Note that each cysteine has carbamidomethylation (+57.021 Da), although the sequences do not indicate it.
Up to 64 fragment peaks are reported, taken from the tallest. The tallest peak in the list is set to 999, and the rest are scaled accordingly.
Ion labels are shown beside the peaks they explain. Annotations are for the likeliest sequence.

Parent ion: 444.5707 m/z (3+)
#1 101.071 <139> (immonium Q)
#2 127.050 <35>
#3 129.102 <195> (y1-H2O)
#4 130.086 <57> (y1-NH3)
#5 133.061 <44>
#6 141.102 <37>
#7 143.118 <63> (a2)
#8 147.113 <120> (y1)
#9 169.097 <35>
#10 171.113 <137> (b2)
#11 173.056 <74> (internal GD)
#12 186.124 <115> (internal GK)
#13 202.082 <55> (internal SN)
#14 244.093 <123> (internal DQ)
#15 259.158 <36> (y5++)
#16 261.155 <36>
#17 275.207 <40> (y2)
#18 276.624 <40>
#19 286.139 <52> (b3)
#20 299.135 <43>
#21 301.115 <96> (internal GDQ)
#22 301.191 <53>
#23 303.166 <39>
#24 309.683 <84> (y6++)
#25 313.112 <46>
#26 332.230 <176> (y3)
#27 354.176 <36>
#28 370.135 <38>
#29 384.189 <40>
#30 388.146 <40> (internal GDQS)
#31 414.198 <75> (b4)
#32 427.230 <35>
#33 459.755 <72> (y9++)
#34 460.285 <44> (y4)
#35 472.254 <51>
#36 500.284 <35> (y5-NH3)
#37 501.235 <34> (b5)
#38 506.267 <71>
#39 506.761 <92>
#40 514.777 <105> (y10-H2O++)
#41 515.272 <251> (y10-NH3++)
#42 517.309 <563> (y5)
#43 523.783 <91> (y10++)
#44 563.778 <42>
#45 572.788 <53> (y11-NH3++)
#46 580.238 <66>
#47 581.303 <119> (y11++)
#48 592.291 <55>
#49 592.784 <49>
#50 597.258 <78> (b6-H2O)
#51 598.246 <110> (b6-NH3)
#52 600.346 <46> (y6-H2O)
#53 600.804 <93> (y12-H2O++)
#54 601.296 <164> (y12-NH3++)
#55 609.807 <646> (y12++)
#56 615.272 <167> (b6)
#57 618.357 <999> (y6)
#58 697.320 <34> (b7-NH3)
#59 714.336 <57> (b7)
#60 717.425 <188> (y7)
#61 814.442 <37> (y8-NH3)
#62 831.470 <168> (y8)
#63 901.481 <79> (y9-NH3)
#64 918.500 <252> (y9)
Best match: LGDQSNVTGQGKK (0.99)
Modified residues: none; Error: +4.6 ppm; Precursor neutral mass: 1330.690 Da; Specificity: one end was not made by the enzyme

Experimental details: Synthetic tryptic peptides representing human proteins were made in pools of about 1,000 peptides and measured by LC-MS/MS. Runs differ by peptide pool and by fragmentation method (HCD, CID, ETD, EThCD), to build a spectral library for deep-learning spectrum prediction. Conditions of this sample: run type: standard; material: synthetic tryptic peptide pool. Instrument = Orbitrap Fusion ETD; fragmentation = HCD. No biological sample was used; the peptides were synthesised.